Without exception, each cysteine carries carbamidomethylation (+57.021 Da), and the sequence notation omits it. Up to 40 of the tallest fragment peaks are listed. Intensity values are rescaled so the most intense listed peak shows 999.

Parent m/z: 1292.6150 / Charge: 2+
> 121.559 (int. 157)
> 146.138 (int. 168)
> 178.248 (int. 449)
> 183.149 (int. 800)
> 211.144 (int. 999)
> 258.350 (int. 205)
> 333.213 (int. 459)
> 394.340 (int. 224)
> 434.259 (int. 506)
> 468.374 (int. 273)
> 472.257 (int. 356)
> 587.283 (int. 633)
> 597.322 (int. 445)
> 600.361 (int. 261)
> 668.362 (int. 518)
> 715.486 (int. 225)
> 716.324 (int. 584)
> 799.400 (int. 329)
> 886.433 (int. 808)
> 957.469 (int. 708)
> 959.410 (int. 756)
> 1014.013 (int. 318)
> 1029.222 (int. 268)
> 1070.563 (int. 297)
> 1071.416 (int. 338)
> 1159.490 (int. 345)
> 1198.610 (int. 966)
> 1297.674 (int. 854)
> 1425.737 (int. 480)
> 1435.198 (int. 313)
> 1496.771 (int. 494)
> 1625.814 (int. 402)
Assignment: [+26.0157]-LAFNDENEEAQVQLASMAYTSVK, fairly high
Calculated mass: 2583.2163 Da
Precursor mass error: -0.3 ppm
Explained intensity: 81%
Bonds covered: 17 of 22
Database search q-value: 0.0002
Annotation: 183.149 is a2 | 211.144 is b2 | 333.213 is y3 | 434.259 is y4 | 472.257 is b4 | 587.283 is b5 | 597.322 is y5 | 668.362 is y6 | 716.324 is b6 | 799.400 is y7 | 886.433 is y8 | 957.469 is y9 | 959.410 is b8 | 1070.563 is y10 | 1071.416 is b9-17 | 1159.490 is b10 | 1198.610 is y11 | 1297.674 is y12 | 1425.737 is y13 | 1496.771 is y14 | 1625.814 is y15

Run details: Organism(s): Prevotella intermedia ATCC 25611 = DSM 20706. The sample: strain: ATCC 25611. Enzyme: trypsin. These spectra were measured on Orbitrap Fusion Lumos.